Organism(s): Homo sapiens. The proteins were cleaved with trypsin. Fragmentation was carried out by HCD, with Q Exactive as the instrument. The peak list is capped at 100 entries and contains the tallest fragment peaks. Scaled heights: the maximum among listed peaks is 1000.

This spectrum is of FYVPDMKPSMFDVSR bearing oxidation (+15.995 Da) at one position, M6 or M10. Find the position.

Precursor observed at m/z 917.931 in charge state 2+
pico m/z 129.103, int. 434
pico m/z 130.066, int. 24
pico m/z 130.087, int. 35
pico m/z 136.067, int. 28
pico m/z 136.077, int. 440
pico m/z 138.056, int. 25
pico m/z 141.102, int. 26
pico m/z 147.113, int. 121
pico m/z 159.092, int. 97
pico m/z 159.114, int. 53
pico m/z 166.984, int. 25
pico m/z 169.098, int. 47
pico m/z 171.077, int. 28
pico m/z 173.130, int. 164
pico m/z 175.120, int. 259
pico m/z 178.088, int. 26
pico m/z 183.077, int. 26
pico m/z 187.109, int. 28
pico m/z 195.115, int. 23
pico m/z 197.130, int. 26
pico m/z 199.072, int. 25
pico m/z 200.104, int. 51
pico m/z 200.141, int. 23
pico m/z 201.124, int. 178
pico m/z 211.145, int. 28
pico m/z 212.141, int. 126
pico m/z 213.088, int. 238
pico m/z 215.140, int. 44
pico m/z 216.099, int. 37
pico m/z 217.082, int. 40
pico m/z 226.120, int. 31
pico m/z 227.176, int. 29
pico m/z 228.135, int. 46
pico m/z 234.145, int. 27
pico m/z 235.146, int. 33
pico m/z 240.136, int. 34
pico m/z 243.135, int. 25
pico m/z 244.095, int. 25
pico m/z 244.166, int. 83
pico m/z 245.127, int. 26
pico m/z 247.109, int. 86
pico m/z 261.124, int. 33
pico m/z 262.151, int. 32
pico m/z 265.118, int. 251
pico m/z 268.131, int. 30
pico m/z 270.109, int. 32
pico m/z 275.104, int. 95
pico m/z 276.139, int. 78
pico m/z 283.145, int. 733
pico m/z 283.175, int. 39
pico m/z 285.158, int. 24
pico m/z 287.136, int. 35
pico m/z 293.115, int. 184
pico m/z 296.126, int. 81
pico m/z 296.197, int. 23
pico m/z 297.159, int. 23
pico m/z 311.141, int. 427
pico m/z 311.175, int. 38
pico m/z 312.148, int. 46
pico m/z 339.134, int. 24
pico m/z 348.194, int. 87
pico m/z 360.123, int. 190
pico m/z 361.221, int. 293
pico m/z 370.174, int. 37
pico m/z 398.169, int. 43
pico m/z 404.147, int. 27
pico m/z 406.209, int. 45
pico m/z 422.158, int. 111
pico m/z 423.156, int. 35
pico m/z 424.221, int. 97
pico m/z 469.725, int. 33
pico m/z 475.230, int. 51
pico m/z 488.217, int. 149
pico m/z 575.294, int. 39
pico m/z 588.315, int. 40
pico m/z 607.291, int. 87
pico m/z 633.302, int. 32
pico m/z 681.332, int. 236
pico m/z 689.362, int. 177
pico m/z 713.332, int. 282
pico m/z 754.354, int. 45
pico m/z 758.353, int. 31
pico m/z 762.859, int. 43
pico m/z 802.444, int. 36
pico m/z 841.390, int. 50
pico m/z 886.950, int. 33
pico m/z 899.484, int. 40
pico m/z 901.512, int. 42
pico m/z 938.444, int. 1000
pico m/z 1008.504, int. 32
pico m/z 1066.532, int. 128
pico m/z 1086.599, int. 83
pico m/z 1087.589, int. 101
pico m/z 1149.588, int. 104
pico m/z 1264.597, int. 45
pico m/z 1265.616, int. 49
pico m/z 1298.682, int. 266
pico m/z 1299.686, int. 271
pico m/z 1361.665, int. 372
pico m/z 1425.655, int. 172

On the basis of y7 at 841.390, y8 at 938.444 and y9 at 1066.532, the site that fits is M6, not M10. Site = M6; peptide = FYVPDM[Oxidation]KPSMFDVSR.

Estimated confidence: confident, 99%
What each peak is: 136.08 imm Y | 175.12 y1 | 245.13 y2-NH3 | 262.15 y2 | 283.15 a2 | 311.14 b2 | 360.12 int(PDM[Oxidation]) | 361.22 y3 | 469.73 y8^2 | 488.22 int(PDM[Oxidation]K) | 575.29 y10-CH4SO^2 | 607.29 y10^2 | 681.33 y12-CH4SO^2 | 713.33 y12^2 | 754.35 y6 | 762.86 y13^2 | 841.39 y7 | 938.44 y8 | 1066.53 y9 | 1264.60 y11-CH4SO | 1361.67 y12-CH4SO | 1425.66 y12